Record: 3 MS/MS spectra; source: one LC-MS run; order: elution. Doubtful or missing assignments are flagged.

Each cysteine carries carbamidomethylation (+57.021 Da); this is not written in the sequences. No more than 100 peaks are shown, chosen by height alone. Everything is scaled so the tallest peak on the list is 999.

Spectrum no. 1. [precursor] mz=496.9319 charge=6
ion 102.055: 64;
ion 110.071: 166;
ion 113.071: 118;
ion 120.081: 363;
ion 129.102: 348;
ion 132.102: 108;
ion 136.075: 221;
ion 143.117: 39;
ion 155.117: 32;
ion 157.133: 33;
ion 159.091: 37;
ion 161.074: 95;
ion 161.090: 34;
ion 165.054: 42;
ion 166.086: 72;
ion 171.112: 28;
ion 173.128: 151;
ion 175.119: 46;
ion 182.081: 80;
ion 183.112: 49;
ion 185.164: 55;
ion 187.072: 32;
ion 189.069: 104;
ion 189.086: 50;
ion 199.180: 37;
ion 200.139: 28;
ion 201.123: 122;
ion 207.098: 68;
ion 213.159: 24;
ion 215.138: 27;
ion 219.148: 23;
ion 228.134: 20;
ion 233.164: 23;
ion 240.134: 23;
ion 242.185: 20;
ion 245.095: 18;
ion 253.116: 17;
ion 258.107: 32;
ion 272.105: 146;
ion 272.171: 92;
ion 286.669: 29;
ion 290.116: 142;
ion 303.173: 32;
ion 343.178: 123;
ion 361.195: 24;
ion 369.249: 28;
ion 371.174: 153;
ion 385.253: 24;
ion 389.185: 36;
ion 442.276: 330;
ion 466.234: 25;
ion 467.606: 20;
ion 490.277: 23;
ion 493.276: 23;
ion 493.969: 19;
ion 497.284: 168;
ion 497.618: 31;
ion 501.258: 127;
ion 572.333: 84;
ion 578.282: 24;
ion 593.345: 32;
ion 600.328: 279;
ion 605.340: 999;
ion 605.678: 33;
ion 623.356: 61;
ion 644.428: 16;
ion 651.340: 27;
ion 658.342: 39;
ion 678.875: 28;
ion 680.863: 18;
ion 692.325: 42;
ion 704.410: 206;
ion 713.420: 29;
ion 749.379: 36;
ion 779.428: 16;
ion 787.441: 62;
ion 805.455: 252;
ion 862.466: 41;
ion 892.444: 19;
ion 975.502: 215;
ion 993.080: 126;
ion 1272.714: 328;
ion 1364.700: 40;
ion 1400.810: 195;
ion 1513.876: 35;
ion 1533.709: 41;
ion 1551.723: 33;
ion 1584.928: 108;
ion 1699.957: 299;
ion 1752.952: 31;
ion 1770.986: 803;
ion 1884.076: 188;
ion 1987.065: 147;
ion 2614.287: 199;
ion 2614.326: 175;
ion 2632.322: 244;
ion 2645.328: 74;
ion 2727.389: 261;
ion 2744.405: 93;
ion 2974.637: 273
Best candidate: unknown
Precursor neutral mass: 2975.548 Da

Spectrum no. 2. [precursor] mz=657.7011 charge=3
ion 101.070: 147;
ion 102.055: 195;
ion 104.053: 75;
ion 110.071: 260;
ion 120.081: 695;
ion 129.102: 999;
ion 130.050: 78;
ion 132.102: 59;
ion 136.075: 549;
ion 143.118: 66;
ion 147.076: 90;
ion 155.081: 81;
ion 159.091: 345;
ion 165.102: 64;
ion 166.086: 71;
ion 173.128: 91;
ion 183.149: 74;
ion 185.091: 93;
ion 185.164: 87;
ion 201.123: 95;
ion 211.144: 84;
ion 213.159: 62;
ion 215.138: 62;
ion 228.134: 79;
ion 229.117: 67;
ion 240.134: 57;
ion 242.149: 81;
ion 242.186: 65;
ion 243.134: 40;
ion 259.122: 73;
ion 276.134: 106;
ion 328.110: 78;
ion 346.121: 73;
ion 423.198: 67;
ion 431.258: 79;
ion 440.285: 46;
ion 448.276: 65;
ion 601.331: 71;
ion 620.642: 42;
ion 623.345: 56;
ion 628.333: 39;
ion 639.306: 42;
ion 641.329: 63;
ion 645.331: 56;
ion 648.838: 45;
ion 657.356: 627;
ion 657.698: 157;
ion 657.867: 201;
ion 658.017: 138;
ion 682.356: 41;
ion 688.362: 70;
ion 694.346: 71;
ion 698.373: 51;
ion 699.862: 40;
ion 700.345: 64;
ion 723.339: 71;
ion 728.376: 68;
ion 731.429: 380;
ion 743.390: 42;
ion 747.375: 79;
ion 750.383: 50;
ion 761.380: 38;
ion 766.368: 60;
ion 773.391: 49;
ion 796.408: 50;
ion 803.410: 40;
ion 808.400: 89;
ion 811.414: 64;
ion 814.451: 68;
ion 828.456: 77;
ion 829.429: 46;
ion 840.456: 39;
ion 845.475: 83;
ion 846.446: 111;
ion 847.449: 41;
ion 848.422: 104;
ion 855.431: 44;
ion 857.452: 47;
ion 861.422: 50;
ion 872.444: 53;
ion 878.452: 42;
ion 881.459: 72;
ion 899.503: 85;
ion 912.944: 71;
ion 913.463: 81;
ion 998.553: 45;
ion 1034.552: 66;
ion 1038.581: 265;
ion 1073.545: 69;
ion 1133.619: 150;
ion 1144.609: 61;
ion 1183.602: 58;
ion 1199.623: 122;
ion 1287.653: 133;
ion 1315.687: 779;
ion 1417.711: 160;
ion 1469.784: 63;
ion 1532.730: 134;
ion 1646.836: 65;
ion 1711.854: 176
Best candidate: IKWLQTEVQNPSVTSKI
Conf.: moderate
Precursor neutral mass: 1970.081 Da
Interpreted peaks: 132.102: y1 +I, 448.276: y4 +TSK, 731.429: y7 +PSV, 845.475: y8 +N, 601.331: y11 2+ +EVQ, 242.186: b2 +IK, 899.503: b7, 998.553: b8 +V, 431.258: y4-NH3, 828.456: y8-NH3, 657.698: precursor 3+, 101.070: immonium Q, 102.055: immonium E, 159.091: immonium W

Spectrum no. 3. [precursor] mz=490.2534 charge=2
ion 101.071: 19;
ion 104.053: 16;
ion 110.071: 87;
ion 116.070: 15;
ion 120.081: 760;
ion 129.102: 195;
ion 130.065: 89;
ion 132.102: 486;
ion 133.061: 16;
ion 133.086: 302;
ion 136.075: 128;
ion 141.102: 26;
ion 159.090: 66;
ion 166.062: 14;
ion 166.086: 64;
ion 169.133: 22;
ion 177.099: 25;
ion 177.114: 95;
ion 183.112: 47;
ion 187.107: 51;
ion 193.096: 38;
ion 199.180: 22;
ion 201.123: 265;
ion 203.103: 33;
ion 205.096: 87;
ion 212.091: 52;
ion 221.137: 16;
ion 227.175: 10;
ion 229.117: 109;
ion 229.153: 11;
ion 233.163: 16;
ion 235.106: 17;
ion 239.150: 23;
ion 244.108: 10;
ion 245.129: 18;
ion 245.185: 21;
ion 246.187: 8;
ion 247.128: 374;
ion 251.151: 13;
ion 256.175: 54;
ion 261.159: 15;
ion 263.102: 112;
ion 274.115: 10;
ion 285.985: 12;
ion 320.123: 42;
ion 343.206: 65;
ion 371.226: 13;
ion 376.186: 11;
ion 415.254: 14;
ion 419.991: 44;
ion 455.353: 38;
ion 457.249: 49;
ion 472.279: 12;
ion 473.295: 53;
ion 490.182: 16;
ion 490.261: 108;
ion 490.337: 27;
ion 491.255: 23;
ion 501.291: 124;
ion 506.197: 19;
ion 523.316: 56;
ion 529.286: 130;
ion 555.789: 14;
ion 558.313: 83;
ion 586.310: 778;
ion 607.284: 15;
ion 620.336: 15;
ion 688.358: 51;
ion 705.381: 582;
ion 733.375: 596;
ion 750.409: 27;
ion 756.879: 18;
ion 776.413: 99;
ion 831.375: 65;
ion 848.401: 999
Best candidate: RVSWGFDL
Conf.: high
Formula: C46H66N12O12
Calculated mass: 978.4923 Da
Matched intensity: 70%
Backbone bonds with an ion: 6 of 7
Organism: Mus musculus
Precursor neutral mass: 978.492 Da
Interpreted peaks: 132.102: y1 +L, 247.128: y2 +D, 256.175: b2 +RV, 343.206: b3 +S, 529.286: b4 +W, 586.310: b5 +G, 733.375: b6 +F, 848.401: b7 +D, 229.117: y2-H2O, 376.186: y3-H2O, 239.150: b2-NH3, 831.375: b7-NH3, 501.291: a4, 558.313: a5, 705.381: a6, 177.099: int(GF-CO), 187.107: int(VS), 205.096: int(GF), 235.106: int(FD-CO), 244.108: int(WG), 263.102: int(FD), 274.115: int(SW), 320.123: int(GFD), 120.081: immonium F, 159.090: immonium W

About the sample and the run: Sample organism: Mus musculus. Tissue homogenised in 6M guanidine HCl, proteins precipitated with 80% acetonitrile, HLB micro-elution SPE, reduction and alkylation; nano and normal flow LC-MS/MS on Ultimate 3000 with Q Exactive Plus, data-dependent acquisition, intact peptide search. Conditions of this sample: extract: 80% acetonitrile supernatant, HLB solid phase extraction, reduced and alkylated peptides. No enzymatic digestion preceded the measurement of these peptides.